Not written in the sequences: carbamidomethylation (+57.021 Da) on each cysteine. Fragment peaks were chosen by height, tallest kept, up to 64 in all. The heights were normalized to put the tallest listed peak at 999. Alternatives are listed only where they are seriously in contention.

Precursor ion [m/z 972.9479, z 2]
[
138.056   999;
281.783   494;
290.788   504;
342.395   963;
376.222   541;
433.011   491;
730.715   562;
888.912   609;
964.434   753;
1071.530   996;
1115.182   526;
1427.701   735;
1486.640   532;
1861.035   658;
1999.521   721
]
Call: CKDNPCVHGDCLITQK (0.60)
Precursor neutral mass: 1943.881 Da
Identified fragments: y3 376.222 | p-NH3^2 964.434 | y9 1071.530 | y12 1427.701

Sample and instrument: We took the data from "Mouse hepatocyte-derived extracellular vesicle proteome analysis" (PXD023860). The sample under study is from Mus musculus. Study of the proteome of extracellular vesicles released by wild-type mouse AML12 hepatocytes, examining fibronectin (FN1) as an EV constituent. EVs were purified from serum-free conditioned medium by differential ultracentrifugation and analysed by shotgun proteomics; no comparison groups are present in the deposited runs. Cleavage enzyme: trypsin. Source instrument: Q Exactive.